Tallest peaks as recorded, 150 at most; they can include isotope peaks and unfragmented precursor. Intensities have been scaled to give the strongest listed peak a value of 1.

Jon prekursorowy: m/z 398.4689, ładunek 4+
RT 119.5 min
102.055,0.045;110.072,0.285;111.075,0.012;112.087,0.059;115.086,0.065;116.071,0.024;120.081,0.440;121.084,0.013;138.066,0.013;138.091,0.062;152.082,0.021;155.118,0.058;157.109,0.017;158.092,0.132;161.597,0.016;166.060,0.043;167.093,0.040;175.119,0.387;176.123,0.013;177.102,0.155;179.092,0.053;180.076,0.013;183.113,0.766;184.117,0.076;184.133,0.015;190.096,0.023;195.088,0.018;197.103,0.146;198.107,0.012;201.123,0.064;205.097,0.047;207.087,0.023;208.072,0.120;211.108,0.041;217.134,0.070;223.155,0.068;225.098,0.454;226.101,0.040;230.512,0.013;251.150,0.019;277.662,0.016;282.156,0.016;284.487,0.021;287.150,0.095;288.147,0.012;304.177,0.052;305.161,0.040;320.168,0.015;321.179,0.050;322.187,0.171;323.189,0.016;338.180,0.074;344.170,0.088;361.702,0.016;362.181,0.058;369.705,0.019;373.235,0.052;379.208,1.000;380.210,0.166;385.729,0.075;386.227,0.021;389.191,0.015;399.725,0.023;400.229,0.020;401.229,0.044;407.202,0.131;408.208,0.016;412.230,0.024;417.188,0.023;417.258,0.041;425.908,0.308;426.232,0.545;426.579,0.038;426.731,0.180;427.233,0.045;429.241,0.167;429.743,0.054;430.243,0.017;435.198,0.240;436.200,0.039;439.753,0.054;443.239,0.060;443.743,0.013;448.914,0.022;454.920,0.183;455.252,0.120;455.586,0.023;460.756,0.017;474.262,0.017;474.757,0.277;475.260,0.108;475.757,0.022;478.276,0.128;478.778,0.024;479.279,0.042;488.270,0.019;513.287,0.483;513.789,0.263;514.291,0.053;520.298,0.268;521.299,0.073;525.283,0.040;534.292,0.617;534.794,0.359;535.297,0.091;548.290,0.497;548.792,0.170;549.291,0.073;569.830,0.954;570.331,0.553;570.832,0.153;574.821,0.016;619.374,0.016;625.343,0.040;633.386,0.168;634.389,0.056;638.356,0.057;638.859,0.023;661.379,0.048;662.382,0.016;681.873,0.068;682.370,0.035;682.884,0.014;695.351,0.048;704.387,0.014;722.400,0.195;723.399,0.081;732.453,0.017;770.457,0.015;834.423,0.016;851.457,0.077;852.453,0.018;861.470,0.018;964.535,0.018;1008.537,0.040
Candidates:
* EVSHIFRPFVGFR, 99%
Molecular formula: C76H111N21O17; Calculated monoisotopic mass: 1589.8467 Da; Precursor error: -0.1 ppm; Explained intensity: 68%; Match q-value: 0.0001; Stretches of unproven order: E1-V2
Annotated peaks:
- 175.12: y1
- 322.19: y2
- 161.60: y2^2+
- 379.21: y3
- 478.28: y4
- 625.34: y5
- 722.40: y6
- 361.70: y6^2+
- 439.75: y7^2+
- 513.29: y8^2+
- 569.83: y9^2+
- 638.36: y10^2+
- 425.91: y10^3+
- 681.87: y11^2+
- 454.92: y11^3+
- 157.11: y1-H2O
- 158.09: y1-NH3
- 304.18: y2-H2O
- 305.16: y2-NH3
- 362.18: y3-NH3
- 861.47: y7-NH3
- 1008.54: y8-NH3
- 211.11: b2-H2O
- 435.20: b4-H2O
- 695.35: b6-H2O
- 851.46: b7-H2O
- 426.23: b7-H2O^2+
- 474.76: b8-H2O^2+
- 102.06: a1
- 201.12: a2
- 177.10: int(GF-CO)
- 197.10: int(SH-CO)
- 205.10: int(GF)
- 207.09: int(SH-H2O)
- 223.16: int(HI-CO)
- 225.10: int(SH)
- 251.15: int(HI)
- 338.18: int(SHI)
- 401.23: int(FRP)
- 417.26: int(IFR)
- 548.29: int(PFVGF)
- 110.07: H immonium
- 112.09: R-NH3 immonium
- 120.08: F immonium
- 111.08: H immonium 13C
- 121.08: F immonium 13C
- 176.12: y1 13C
- 198.11: int(SH-CO) 13C
- 226.10: int(SH) 13C
- 323.19: y2 13C
- 380.21: y3 13C
- 426.73: b7-H2O^2+ 13C
- 427.23: b7-H2O^2+ 13C2
- 436.20: b4-H2O 13C
- 455.25: y11^3+ 13C
- 455.59: y11^3+ 13C2
- 475.26: b8-H2O^2+ 13C
- 475.76: b8-H2O^2+ 13C2
- 479.28: y4 13C
- 513.79: y8^2+ 13C
- 514.29: y8^2+ 13C2
- 549.29: int(PFVGF) 13C
- 570.33: y9^2+ 13C
- 570.83: y9^2+ 13C2
- 638.86: y10^2+ 13C
- 682.37: y11^2+ 13C
- 723.40: y6 13C
- 852.45: b7-H2O 13C

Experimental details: The protein sample was treated with trypsin for digestion. What were the spectra measured on? Q Exactive.